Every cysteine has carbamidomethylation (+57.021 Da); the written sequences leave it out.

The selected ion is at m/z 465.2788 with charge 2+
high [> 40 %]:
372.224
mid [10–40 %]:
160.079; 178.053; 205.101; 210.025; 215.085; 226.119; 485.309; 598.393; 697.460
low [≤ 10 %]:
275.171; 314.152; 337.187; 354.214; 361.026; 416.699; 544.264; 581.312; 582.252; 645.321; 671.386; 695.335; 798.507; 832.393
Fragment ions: y3 372.224, internal-PQ 226.119, b2-H2O 215.085, a2 205.101, y4 485.309, y5 598.393, y6 697.460, b3-H2O 314.152, y2 275.171, y7 798.507, y3-H2O 354.214
Peptide: MTVLLPQK
Reliability: 99%
Other possibilities: none
Elemental formula: C42H76N10O11S | Bond coverage: 6 of 7 | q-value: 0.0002 | Observed mass: 928.543 Da | Cleavage: one end was not made by the enzyme

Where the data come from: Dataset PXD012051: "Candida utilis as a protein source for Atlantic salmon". The sample was prepared from Salmo salar. Recorded for this sample: material: blood plasma. Digest: trypsin. Analysis was carried out on Q Exactive.